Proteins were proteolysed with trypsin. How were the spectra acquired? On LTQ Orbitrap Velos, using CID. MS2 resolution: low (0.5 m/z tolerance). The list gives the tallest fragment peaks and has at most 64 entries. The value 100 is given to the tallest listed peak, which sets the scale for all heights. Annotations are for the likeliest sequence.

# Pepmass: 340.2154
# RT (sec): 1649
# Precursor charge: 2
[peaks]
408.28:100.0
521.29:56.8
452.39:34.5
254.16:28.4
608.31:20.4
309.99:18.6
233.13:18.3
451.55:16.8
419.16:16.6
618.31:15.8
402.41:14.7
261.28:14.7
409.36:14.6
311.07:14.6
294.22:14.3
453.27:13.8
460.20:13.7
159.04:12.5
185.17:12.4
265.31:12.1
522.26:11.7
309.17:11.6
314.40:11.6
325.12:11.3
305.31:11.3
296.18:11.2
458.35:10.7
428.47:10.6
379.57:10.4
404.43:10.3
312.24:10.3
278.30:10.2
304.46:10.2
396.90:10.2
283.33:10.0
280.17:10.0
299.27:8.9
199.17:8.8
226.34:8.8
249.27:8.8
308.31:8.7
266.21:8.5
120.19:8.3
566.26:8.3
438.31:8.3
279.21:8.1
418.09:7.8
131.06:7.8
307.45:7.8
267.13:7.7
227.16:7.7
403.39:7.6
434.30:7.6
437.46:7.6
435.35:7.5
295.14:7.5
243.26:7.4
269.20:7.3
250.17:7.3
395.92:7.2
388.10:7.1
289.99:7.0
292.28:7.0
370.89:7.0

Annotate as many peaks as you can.
y(2) +VK[+8.0142] 254.16
y(4) +PG 408.28
y(5) +L 521.29
y(5) 2+ 261.28
y(6) +S 608.31
b(2) +AS 159.04
a(2) 131.06
y(4) isotope 409.36
y(5) isotope 522.26

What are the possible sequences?
ASLPGVK[+8.0142], 98%

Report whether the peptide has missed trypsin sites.
Count: 0.

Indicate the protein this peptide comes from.
Elongation factor 1-beta (EEF1B2, P24534), residues 67 to 73.

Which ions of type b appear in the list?
b2.

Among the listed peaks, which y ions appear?
y2, y4, y5 and y6.